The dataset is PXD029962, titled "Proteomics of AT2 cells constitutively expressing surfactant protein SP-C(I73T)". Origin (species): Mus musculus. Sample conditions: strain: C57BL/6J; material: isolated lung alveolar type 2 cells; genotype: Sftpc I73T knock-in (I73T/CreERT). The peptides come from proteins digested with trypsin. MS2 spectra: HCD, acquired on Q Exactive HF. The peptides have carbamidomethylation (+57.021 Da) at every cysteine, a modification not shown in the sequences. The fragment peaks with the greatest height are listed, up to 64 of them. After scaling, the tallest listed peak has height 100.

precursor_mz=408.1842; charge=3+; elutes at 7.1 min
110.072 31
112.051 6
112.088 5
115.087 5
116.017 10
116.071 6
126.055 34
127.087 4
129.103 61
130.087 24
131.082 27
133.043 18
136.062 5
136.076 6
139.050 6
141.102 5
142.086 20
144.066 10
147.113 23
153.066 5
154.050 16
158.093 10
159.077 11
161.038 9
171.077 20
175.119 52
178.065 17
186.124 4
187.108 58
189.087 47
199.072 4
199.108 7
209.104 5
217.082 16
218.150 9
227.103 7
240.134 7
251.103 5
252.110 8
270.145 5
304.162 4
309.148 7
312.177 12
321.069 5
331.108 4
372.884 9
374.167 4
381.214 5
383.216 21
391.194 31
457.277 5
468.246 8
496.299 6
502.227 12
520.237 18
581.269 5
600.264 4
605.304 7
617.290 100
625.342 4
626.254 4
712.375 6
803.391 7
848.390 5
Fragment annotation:
| m/z | ion |
|---|---|
| 129.103 | y1-H2O |
| 189.087 | a2 |
| 110.072 | immonium H |
| 130.087 | y1-NH3 |
| 147.113 | y1 |
| 217.082 | b2 |
| 218.150 | y2 |
| 468.246 | y4 |
| 605.304 | y5 |
| 136.076 | immonium Y |
| 381.214 | y3 |
| 848.390 | y7 |
| 199.072 | b2-H2O |
Top hit: SESAENHSYAK, probability 99%
Modifications: none
Formula: C50H75N15O21
Calculated mass: 1221.5262 Da
Matched intensity: 27%
Backbone bonds with an ion: 7 of 10
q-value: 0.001
From protein: Erbin (Erbin, Q80TH2)
Taxon: Mus musculus
Measured neutral mass: 1221.531 Da
Order taken from the database: S1-E2, S3-A4, E5-N6